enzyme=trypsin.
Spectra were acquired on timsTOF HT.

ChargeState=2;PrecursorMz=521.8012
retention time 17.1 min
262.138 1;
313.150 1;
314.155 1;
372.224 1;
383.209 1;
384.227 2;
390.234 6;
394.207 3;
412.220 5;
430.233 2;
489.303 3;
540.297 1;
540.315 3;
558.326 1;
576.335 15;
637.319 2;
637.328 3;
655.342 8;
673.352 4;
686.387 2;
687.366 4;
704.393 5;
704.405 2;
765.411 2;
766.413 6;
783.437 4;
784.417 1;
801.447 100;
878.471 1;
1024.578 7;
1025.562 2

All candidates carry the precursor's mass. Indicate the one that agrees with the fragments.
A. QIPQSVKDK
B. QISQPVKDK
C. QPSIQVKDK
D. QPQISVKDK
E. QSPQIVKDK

Candidate A.

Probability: 99%
Assigned peaks: 801.447 y7, 576.335 y5, 655.342 internal PQSVKD, 390.234 y3, 412.220 internal PQSV, 704.393 y6, 783.437 y7-18, 687.366 y6-17, 540.315 internal PQSVK, 489.303 y4, 686.387 y6-18, 784.417 y7-17, 558.326 y5-18, 313.150 internal PQS, 878.471 b8-18, 372.224 y3-18, 262.138 y2